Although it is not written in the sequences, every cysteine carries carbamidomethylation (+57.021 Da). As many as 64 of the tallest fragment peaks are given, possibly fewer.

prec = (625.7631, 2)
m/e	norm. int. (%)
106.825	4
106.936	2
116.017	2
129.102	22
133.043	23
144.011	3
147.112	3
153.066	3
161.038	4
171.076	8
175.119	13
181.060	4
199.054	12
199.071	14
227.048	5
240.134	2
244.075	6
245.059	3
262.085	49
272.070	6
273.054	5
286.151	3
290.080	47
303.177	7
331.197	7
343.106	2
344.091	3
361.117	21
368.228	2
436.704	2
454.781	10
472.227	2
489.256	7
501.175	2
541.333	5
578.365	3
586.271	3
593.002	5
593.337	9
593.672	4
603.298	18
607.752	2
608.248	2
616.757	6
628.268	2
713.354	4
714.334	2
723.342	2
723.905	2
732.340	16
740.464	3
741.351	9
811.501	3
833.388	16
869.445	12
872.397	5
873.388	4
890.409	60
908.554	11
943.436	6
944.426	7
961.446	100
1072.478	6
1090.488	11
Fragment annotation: y1 +R = 175.119, y2 +Q = 303.177, y3 +W = 489.256, y4 +N = 603.298, y5 +E = 732.340, y6 +T = 833.388, y7 +G = 890.409, y8 +A = 961.446, y9 +E = 1090.488, b2 +CE = 290.080, b3 +A = 361.117, y2-NH3 = 286.151, y3-NH3 = 472.227, y4-NH3 = 586.271, y5-H2O = 714.334, y7-H2O = 872.397, y7-NH3 = 873.388, y7-H2O^2+ = 436.704, y8-H2O = 943.436, y8-NH3 = 944.426, y9-H2O = 1072.478, b2-H2O = 272.070, b3-H2O = 343.106, b5-H2O = 501.175, a1 = 133.043, a2 = 262.085, p-H2O^2+ = 616.757
Putative peptide: CEAGTENWQR (0.99)
Chemical formula: C50H75N17O19S; Mass error: -2.3 ppm; Bonds covered: 9 of 9; Protein match: Myomesin-1 (MYOM1, P52179); Residues: 676-685; Species: Homo sapiens; Measured neutral mass: 1249.512 Da; Order not fixed by the main ion series: none

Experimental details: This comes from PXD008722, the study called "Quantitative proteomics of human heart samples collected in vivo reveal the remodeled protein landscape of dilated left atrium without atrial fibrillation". The sample was taken from Homo sapiens. The sample: material: right atrium biopsy; clinical group: mitral valve regurgitation; fraction: 8. Protein digestion was performed with trypsin. The mass spectrometer used was Q Exactive, with HCD as the fragmentation method.